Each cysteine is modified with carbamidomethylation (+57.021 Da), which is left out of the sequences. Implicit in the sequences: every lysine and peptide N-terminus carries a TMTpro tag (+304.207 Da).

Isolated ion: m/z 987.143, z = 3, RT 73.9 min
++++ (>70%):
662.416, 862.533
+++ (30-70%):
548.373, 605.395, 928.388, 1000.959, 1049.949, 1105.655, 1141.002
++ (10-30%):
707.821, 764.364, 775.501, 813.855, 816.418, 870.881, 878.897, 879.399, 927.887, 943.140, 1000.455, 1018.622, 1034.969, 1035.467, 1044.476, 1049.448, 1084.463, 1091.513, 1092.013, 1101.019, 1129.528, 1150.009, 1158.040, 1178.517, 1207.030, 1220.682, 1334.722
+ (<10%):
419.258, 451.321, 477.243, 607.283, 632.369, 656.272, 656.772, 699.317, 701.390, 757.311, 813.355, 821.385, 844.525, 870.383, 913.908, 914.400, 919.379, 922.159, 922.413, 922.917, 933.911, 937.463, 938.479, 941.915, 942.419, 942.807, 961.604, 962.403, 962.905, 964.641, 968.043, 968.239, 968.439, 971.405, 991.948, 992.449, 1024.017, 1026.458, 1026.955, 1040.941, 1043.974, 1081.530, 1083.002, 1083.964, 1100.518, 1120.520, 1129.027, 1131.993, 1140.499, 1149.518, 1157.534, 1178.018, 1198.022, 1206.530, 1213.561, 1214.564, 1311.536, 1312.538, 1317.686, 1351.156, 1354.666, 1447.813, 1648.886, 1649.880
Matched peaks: 419.258 = b1+; 451.321 = y1+; 477.243 = b6-H3PO4++; 548.373 = y2+; 605.395 = y3+; 607.283 = b8-H3PO4++; 632.369 = b3+; 656.272 = b8++; 656.772 = b8++ M+1; 662.416 = y4+; 701.390 = b4-H3PO4+; 707.821 = b10-H3PO4++; 764.364 = b11-H3PO4++; 775.501 = y5+; 813.355 = b11++; 813.855 = b11++ M+1; 816.418 = b5-H3PO4+; 821.385 = b12-H3PO4++; 844.525 = y6-H2O+; 862.533 = y6+; 878.897 = b13-H3PO4++; 879.399 = b13-H3PO4++ M+1; 914.400 = b5+; 919.379 = b13-NH3++; 922.413 = b14-H3PO4++; 922.917 = b14-H3PO4++ M+1; 927.887 = b13++; 928.388 = b13++ M+1; 961.604 = y7+; 962.403 = b14-H2O++; 962.905 = b14-H2O++ M+1; 971.405 = b14++; 1000.455 = b16-H3PO4++; 1000.959 = b16-H3PO4++ M+1; 1018.622 = y8+; 1040.941 = b16-NH3++; 1043.974 = b17-H3PO4++; 1049.448 = b16++; 1049.949 = b16++ M+1; 1083.964 = b17-H2O++; 1100.518 = b18-H3PO4++; 1105.655 = y9+; 1129.027 = b19-H3PO4++; 1140.499 = b18-H2O++; 1141.002 = b18-NH3++; 1157.534 = b20-H3PO4++; 1178.018 = b19++; 1198.022 = b20-NH3++; 1206.530 = b20++; 1213.561 = b8-H3PO4+; 1214.564 = b8-H3PO4+ M+1; 1220.682 = y10+; 1311.536 = b8+; 1312.538 = b8+ M+1; 1334.722 = y11+; 1447.813 = y12+; 1648.886 = y14+; 1649.880 = y14+ M+1
Peptide: NVNS[Phospho]DHMESNINDSGVSLGGPK (prob. 99%)
Calculated mass: 2958.4040 Da
Source protein: E3 ubiquitin-protein ligase, putative (PF3D7_1004300, Q8IJZ4)
Residues: 902-923
Taxon: Plasmodium falciparum
Residues whose order the peaks leave open: V2-N3, S4-D5, H6-E8, S9-N10

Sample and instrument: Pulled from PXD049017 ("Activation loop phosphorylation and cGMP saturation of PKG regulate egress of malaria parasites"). The sample was obtained from Plasmodium falciparum 3D7. Sample conditions: strain: 3D7; material: schizonts; treatment: compound 2 for 2 h then washout for 15 min; extract: phosphopeptides (SMOAC TiO2 and Fe-NTA), high pH reversed-phase fraction; tmt mix: PKG-GFP control, pkg T695A and pkg T695E lines (rapamycin treated), 3 biological x 2 technical replicates; fraction: 4. Proteolysis was carried out with trypsin. Note that the data were acquired on Orbitrap Eclipse with CID fragmentation.